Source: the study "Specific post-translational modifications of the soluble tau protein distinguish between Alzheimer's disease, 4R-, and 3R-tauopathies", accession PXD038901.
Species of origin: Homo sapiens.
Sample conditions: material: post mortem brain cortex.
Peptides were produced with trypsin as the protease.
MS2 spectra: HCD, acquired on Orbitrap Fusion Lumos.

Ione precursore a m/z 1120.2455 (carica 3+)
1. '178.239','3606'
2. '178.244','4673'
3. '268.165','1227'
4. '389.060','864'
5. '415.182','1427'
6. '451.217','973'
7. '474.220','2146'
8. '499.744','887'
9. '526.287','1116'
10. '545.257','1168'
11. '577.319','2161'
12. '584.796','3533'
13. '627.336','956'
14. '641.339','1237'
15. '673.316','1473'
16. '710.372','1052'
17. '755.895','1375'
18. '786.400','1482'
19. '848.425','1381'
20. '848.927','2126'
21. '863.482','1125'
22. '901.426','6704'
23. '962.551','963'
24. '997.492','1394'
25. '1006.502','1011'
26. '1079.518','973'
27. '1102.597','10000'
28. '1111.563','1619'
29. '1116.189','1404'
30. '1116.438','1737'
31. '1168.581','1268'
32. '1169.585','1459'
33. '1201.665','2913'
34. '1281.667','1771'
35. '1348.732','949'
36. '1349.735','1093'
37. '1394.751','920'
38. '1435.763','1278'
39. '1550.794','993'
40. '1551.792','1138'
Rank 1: (+43.01)-GHHVAQLDPLGILDADLDSFVPSDLITTIDK 85%
Modified residues: carbamylation on the N-terminus
Elemental formula: C149H236N38O50
Mass error: +1.6 ppm
Matched intensity: 75%
Backbone bonds with an ion: 17 of 30
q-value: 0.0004
Order not shown by the fragments: G1-V4, D14-D16, P22-I26, T27-K31
Fragment ions: 1102.60 y10; 901.43 b8; 584.80 b11 2+; 1201.67 y11; 577.32 y5; 474.22 b4; 848.93 b16 2+ M+1; 1281.67 b12; 1111.56 b10; 786.40 b7; 673.32 b6; 1169.59 b11 M+1; 415.18 int. LDAD; 997.49 b19-NH3 2+; 848.43 b16 2+; 1435.76 y13; 1168.58 b11; 641.34 b12 2+; 268.17 int. PLG; 545.26 b5; 1551.79 y14 M+1; 526.29 int. PSDLI; 1349.74 y12 M+1; 1550.79 y14; 451.22 b8 2+; 627.34 int. PSDLIT; 1348.73 y12; 1394.75 b13; 499.74 b9 2+